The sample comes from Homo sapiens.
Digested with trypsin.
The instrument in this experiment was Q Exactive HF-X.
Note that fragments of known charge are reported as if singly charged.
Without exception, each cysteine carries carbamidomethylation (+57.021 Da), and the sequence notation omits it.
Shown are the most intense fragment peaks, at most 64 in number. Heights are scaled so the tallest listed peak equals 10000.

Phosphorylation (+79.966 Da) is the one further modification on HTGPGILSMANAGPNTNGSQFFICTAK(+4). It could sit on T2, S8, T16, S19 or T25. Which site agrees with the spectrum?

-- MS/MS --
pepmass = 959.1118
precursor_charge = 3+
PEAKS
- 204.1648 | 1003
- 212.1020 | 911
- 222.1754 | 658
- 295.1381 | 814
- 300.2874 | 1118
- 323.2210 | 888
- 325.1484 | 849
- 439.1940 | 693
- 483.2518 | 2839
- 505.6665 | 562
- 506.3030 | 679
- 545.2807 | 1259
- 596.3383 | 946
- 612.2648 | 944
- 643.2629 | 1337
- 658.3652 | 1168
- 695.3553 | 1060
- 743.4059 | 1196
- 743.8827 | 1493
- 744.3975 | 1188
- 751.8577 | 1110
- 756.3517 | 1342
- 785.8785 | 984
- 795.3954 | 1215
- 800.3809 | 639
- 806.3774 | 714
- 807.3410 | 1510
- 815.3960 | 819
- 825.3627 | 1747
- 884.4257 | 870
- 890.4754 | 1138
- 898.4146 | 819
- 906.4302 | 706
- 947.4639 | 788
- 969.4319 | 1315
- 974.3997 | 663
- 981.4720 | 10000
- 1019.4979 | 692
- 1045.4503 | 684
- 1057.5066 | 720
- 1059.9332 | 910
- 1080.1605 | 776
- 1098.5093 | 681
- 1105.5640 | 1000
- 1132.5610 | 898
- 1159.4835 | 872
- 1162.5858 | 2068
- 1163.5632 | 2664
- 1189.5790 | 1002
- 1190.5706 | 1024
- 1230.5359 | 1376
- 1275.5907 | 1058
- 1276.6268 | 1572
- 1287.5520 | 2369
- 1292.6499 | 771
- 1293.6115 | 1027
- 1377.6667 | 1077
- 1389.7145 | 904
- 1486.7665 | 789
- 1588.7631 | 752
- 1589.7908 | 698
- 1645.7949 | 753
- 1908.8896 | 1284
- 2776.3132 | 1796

Take b(6) at 643.2629 and b(7) at 756.3517: this evidence fits T2 and not S8. A modification at T2 accounts for b(7) at 756.3517, b(12) at 1230.5359 and b(13) at 1287.5520, whereas one at T16 does not. Compatible with y(10) at 1162.5858, y(11) at 1276.6268 and b(13) at 1287.5520: T2. Not compatible: S19. Modification site T2, peptide HT(ph)GPGILSMANAGPNTNGSQFFICTAK(+4).

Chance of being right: 0.99
Peak identities: {"y(2)-H2O": 204.16, "int PN": 212.10, "y(2)": 222.18, "y(3)": 323.22, "y(4)": 483.25, "b(6)-H3PO4": 545.28, "y(5)": 596.34, "b(6)": 643.26, "b(7)-H3PO4": 658.37, "y(6)": 743.41, "b(7)": 756.35, "y(14)-H2O^2": 785.88, "b(8)-H2O": 825.36, "y(7)": 890.48, "b(10)-H3PO4": 947.46, "b(10)": 1045.45, "y(9)": 1105.56, "b(12)-H3PO4": 1132.56, "b(11)": 1159.48, "y(10)": 1162.59, "b(13)-H3PO4": 1189.58, "b(12)": 1230.54, "y(11)": 1276.63, "b(13)": 1287.55, "y(12)": 1377.67, "y(14)": 1588.76, "y(15)": 1645.79}